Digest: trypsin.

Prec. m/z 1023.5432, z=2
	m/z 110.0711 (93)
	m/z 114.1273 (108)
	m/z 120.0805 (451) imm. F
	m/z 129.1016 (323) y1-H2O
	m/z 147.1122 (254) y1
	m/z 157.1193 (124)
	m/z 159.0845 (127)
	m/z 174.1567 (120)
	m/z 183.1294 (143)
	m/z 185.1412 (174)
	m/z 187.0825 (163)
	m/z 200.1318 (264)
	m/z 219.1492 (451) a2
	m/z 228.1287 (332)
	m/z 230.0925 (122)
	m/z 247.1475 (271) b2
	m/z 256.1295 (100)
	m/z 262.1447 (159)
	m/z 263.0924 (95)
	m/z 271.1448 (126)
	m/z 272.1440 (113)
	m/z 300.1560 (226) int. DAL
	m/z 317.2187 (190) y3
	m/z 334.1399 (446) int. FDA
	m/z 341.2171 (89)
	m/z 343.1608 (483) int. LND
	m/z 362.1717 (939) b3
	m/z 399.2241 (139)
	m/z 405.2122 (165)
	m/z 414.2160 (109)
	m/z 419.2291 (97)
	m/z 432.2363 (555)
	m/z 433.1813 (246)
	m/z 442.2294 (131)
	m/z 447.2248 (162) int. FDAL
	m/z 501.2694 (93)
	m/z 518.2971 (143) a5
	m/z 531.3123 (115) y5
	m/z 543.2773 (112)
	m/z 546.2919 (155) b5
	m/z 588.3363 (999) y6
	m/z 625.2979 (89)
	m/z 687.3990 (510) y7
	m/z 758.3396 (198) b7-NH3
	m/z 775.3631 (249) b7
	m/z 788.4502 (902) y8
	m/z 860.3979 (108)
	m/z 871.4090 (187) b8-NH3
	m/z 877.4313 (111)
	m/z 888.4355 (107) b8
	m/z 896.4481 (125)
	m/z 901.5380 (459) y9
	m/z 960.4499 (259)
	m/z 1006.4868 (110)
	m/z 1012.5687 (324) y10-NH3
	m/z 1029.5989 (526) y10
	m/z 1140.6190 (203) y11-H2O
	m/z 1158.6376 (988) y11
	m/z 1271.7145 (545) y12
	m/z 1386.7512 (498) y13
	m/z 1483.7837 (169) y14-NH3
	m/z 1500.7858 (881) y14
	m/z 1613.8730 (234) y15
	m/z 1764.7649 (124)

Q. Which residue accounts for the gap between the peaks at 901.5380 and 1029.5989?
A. The interval measures 128.0609 and matches glutamine (Q), residue mass 128.0586.

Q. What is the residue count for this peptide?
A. It has 19 residues.

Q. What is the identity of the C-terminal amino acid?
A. Lysine, written K.

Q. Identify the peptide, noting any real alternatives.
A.
1) VFDALNDLEQLTVGVDAVK: firm

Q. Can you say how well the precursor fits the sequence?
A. m/z (calc) = 1023.5413; error = +1.8 ppm.

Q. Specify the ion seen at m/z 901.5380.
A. The ion observed at m/z 901.5380 is y9. It represents the last 9 residues (LTVGVDAVK), charge 1+.

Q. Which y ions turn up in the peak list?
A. y1, y3, y5, y6, y7, y8, y9, y10, y11, y12, y13, y14 and y15.